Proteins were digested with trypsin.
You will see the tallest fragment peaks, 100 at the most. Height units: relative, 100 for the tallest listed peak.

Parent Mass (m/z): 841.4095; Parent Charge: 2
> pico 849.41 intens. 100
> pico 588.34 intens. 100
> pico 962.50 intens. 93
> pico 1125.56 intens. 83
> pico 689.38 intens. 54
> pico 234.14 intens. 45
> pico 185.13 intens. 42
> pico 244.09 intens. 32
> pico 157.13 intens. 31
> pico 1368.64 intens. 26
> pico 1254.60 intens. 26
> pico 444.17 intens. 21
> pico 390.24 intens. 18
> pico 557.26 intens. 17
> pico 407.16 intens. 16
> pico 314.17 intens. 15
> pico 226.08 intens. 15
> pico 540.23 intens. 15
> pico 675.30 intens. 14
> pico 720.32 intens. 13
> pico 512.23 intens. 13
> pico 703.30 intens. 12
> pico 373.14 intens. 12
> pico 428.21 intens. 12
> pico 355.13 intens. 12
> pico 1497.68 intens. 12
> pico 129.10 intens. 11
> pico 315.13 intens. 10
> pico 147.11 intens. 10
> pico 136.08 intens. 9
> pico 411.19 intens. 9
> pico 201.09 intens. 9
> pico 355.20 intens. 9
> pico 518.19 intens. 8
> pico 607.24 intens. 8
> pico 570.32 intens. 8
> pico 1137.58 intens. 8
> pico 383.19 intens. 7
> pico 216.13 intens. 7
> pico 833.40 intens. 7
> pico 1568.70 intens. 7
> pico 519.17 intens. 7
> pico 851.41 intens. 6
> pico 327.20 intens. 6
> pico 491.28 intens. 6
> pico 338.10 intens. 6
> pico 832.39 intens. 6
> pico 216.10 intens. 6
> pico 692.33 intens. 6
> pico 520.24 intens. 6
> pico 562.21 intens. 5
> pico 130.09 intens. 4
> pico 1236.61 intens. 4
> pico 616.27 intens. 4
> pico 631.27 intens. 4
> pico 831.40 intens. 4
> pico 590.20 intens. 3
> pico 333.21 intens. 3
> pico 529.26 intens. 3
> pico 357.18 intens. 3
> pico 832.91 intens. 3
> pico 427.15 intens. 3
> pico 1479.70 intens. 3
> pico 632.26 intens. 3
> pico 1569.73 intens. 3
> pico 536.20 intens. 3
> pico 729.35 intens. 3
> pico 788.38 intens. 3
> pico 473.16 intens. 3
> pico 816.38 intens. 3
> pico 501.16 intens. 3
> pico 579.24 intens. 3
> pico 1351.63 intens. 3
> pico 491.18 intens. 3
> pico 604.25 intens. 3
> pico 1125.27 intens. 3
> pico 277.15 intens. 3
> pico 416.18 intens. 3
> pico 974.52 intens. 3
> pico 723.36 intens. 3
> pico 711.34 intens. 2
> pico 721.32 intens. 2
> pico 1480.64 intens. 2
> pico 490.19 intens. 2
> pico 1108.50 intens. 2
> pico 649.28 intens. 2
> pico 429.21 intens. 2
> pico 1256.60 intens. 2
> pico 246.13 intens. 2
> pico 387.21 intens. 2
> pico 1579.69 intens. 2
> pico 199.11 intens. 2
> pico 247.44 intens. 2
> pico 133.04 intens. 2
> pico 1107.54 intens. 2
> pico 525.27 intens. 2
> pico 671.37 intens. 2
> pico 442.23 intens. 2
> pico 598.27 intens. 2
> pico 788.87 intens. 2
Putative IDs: {"IAENEYLC[Carbamidomethyl]TPTGVSK": "99%"}
Modifications: carbamidomethylation on C8 | Bonds covered: 13 of 14 | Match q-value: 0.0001 | Precursor neutral mass: 1680.804 Da | Residues the ladder does not order: I1-A2
Identified fragments: 849.41 = y8 | 588.34 = y6 | 962.50 = y9 | 1125.56 = y10 | 689.38 = y7 | 234.14 = y2 | 185.13 = b2 | 244.09 = internal EN | 157.13 = a2 | 1368.64 = y12 | 1254.60 = y11 | 444.17 = internal AENE | 390.24 = y4 | 557.26 = b5 | 407.16 = internal NEY | 314.17 = b3 | 226.08 = internal EN-H2O | 540.23 = b5-NH3 | 720.32 = b6 | 703.30 = b6-NH3 | 373.14 = internal ENE | 428.21 = b4 | 355.13 = internal ENE-H2O | 1497.68 = y13 | 129.10 = y1-H2O | 315.13 = internal AEN | 147.11 = y1 | 136.08 = immonium Y | 411.19 = b4-NH3 | 201.09 = internal AE | 355.20 = internal PTGV | 570.32 = y6-H2O | 216.13 = y2-H2O | 833.40 = b7 | 491.28 = y5 | 832.39 = precursor-H2O++ | 216.10 = internal EN-CO | 692.33 = a6 | 520.24 = internal NEYL | 130.09 = y1-NH3 | 1236.61 = y11-H2O | 831.40 = y8-H2O | 333.21 = y3 | 529.26 = a5 | 357.18 = internal TPTG | 536.20 = internal ENEY | 816.38 = b7-NH3 | 1351.63 = y12-NH3 | 277.15 = internal YL | 199.11 = internal TP | 133.04 = immonium C(cam) | 1107.54 = y10-H2O | 671.37 = y7-H2O | 442.23 = internal PTGVS